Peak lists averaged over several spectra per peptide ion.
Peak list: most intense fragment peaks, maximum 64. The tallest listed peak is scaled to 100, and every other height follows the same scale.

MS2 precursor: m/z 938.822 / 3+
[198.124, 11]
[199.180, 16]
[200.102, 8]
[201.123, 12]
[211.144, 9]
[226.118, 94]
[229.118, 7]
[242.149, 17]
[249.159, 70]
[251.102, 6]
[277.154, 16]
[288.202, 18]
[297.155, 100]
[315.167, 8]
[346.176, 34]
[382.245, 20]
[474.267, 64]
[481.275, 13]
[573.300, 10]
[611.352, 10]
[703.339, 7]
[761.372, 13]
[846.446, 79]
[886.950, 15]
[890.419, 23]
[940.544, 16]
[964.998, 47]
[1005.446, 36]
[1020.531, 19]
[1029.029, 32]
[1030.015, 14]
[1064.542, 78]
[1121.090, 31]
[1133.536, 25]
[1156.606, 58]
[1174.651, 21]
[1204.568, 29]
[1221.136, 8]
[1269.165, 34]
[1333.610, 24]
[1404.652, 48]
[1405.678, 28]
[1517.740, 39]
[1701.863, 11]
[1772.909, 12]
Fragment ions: {"200.10": "internal-AQ", "211.14": "internal-IP", "242.15": "internal-VAA", "249.16": "a2", "277.15": "b2", "288.20": "y2", "315.17": "internal-AKD", "474.27": "y4", "761.37": "y7", "886.95": "y17++", "890.42": "y8", "965.00": "y19++", "1005.45": "y9", "1029.03": "y20++", "1064.54": "y21++", "1121.09": "y22++", "1133.54": "y10", "1156.61": "y23++", "1204.57": "y11", "1221.14": "y24++", "1333.61": "y12", "1404.65": "y13", "1405.68": "y13 13C", "1517.74": "y14", "1701.86": "y16", "1772.91": "y17"}
Call: YIPQ(deam)AIAQGVAAIIAEAKDEATDGEIR
Confidence: near certain, 99%
PTMs: deamidation on Q4; Share of listed intensity explained: 59%; Cleavages seen: 19 of 26; Protein: UDP-N-acetylmuramoyl-L-alanyl-D-glutamate--2,6-diaminopimelate ligase (murE, P22188)

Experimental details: The analysed material came from Escherichia coli. MS2 fragmentation method: HCD.